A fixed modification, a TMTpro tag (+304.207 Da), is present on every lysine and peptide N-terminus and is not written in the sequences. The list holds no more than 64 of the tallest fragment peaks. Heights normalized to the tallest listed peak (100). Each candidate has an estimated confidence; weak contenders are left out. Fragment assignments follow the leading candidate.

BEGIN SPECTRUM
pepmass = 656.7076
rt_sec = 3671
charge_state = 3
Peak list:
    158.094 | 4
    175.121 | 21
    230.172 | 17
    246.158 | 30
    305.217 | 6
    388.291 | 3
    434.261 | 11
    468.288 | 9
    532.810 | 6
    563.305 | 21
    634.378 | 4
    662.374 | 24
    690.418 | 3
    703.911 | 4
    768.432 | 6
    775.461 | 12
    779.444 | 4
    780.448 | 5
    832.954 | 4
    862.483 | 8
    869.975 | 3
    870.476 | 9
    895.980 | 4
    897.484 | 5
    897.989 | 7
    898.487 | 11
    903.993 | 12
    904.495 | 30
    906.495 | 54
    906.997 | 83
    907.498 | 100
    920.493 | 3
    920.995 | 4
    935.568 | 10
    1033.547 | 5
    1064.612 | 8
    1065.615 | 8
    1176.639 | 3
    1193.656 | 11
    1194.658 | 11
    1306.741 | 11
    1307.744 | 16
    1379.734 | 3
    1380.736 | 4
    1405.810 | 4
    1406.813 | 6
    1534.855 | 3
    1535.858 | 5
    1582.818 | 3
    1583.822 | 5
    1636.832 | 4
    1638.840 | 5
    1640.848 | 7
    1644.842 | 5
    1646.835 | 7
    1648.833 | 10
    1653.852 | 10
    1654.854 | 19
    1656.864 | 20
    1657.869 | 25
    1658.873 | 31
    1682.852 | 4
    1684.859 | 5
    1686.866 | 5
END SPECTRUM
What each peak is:
175.12,y1
246.16,y2
935.57,y6
468.29,y6(2+)
1064.61,y7
532.81,y7(2+)
1193.66,y8
1306.74,y9
1405.81,y10
1534.86,y11
434.26,b1
563.31,b2
662.37,b3
775.46,b4
904.50,b5
1033.55,b6
158.09,y1-NH3
1176.64,y8-NH3
634.38,a3
690.42,internal EGAK
305.22,intact tag
1065.62,y7 M+1
1194.66,y8 M+1
1307.74,y9 M+1
1535.86,y11 M+1
Proposed sequence: EEVLEEGAKEAR
Reliability: firm, 99%
Close rivals: none found
Mods: only the fixed ones
Theoretical neutral mass: 1967.0821 Da
Precursor error: +9.6 ppm
Bonds covered: 8 of 11
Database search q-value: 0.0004
Protein: Microtubule-associated protein 1A (Map1a, Q9QYR6)
Position in protein: 338-349
Organism: Mus musculus
Precursor neutral mass: 1967.101 Da
Order taken from the database: G7-E10

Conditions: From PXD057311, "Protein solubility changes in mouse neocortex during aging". Sample source (organism): Mus musculus. Sample conditions: run type: fraction series; material: neocortex; fraction: basic pH fraction 30. The protease here was trypsin. Acquisition: HCD on Orbitrap Exploris 480.